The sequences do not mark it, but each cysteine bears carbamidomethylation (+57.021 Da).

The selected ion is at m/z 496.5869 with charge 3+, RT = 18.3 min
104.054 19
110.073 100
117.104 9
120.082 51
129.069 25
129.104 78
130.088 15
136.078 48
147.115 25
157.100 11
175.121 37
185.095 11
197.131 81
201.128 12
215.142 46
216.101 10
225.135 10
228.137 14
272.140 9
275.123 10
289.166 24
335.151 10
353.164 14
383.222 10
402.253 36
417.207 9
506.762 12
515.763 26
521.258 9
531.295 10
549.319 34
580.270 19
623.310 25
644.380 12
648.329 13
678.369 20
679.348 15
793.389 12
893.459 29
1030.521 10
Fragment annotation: 175.121 = y1 +R, 289.166 = y2 +N, 402.253 = y3 +I, 549.319 = y4 +F, 678.369 = y5 +E, 893.459 = y7 +SQ, 1030.521 = y8 +H, 515.763 = y8^2, 623.310 = y10^2 +SQ, 272.140 = y2-NH3, 506.762 = y8-H2O^2, 215.142 = a2, 201.128 = internal IS, 216.101 = internal SQ, 228.137 = internal IN, 335.151 = internal SQH-H2O, 353.164 = internal SQH, 110.073 = imm H, 120.082 = imm F
Top candidate: EISQHSQEFINR
Confidence in the match: high
Runners-up: -
PTMs: none
Monoisotopic mass: 1486.7165 Da
Error: +15.0 ppm
Intensity explained: 54%
Backbone bonds with an ion: 8 of 11
Cleavage: one end was not made by the enzyme

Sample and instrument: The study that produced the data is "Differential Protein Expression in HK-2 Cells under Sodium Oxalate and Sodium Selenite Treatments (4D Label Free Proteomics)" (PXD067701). Species: Homo sapiens. Recorded for this sample: strain: HK-2; material: cells; treatment: sodium oxalate. Cleaved with trypsin. The fragmentation method was HCD, and the measurements were made on Q Exactive.